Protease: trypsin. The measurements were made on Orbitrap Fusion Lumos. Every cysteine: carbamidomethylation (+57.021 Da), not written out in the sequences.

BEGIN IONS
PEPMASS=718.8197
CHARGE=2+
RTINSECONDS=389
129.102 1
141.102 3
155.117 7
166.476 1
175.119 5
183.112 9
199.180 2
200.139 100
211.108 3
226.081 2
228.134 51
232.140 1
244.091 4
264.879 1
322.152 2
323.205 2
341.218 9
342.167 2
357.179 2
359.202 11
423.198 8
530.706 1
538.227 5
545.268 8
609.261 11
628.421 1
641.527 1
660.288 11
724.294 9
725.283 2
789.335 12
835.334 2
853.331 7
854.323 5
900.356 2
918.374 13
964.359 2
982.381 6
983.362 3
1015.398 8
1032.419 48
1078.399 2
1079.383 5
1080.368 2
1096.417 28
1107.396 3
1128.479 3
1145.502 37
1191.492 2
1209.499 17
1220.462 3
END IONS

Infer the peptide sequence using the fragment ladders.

In neutral form, the 2+ precursor at m/z 718.8197 has a mass of 1435.625 Da.

y series | from C-terminus | start H2O + H+ (19.018):
y1 175.119: +156.101 = R
y2 322.152: +147.033 = M(+15.99)
y3 423.198: +101.046 = T
y4 538.227: +115.029 = D
y5 609.261: +71.034 = A
y6 724.294: +115.033 = D
y7 853.331: +129.037 = E
y8 982.381: +129.050 = E
y9 1096.417: +114.036 = N
y10 1209.499: +113.082 = L/I
Taking the last y ion from MH+ leaves 227.13 = a gap that fits A + R, or L/I + N, or Q + V (order open)

From a start of one proton (1.007), the b ions read from the N-terminal end:
b2 228.134: +227.127 = a gap that fits A + R, or L/I + N, or Q + V (order open)
b3 341.218: +113.084 = L/I

Reading, N- to C-terminus: <gap 227.127>LNEEDADTM[Oxidation]R (unresolved stretches are given as masses). I and L are not distinguished.

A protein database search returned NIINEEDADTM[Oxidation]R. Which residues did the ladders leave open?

NI weighs 227.127, for the gap of 227.127.
Peptide mass: 1435.625 Da (calculated).

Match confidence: 99%
Fragment ions: y(1) at 175.12 | a(2) at 200.14 | b(2)-NH3 at 211.11 | internal NE-H2O at 226.08 | b(2) at 228.13 | internal NE at 244.09 | y(2) at 322.15 | b(3)-H2O at 323.21 | b(3) at 341.22 | internal INE at 357.18 | y(3)-CH4SO at 359.20 | y(3) at 423.20 | y(4) at 538.23 | y(5)-CH4SO at 545.27 | y(5) at 609.26 | y(6)-CH4SO at 660.29 | y(6) at 724.29 | y(7)-CH4SO at 789.34 | y(7)-H2O at 835.33 | y(7) at 853.33 | y(8)-CH4SO at 918.37 | y(8)-H2O at 964.36 | y(8) at 982.38 | y(9)-CH4SO at 1032.42 | y(9)-H2O at 1078.40 | y(9)-NH3 at 1079.38 | y(9) at 1096.42 | y(10)-CH4SO at 1145.50 | y(10)-H2O at 1191.49 | y(10) at 1209.50